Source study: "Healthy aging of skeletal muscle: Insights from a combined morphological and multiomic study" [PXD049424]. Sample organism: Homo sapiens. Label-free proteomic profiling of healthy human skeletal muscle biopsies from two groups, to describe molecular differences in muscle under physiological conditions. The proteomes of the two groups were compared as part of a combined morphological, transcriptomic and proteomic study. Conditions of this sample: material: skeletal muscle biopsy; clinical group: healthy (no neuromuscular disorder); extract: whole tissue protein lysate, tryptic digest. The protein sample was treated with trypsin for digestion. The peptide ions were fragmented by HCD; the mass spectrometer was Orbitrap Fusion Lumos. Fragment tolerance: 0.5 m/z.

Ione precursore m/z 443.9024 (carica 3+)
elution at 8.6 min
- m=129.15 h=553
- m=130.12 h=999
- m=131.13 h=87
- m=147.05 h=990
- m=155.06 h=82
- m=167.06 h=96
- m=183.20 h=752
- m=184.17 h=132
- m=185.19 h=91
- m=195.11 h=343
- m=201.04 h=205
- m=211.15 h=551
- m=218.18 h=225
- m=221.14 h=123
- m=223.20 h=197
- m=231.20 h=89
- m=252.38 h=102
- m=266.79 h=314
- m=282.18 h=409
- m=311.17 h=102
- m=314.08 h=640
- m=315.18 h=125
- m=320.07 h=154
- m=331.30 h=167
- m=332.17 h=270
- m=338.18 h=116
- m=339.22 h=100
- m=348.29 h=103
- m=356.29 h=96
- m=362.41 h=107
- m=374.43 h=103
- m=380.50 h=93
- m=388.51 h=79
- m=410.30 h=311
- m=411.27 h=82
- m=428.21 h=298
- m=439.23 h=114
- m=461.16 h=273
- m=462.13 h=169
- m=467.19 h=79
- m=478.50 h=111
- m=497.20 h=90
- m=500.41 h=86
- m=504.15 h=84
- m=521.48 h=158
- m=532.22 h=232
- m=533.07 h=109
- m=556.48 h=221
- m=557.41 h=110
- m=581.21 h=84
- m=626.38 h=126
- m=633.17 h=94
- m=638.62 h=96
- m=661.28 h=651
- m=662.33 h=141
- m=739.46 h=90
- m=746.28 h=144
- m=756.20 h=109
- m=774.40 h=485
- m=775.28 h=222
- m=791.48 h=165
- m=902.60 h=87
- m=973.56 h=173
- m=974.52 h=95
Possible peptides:
1. GHHEAEIKPLAQ - toss-up, 50%
2. GHHEAELKPLAQ - toss-up, 50%
I/L variants: identical fragment masses.
Precursor neutral mass: 1328.685 Da
Fragment matches, assuming the first:
y1-H2O	129.15
y1-NH3	130.12
y1	147.05
a2 or b3++	167.06
b2	195.11
y2	218.18
b4++	231.20
b5++	266.79
y3 or b6++	331.30
b3	332.17
y4-H2O	410.30
y4	428.21
b4	461.16
b9++	500.41
b5	532.22
b5 13C	533.07
y5	556.48
b6	661.28
b6 13C	662.33
b7	774.40
b7 13C	775.28
b8	902.60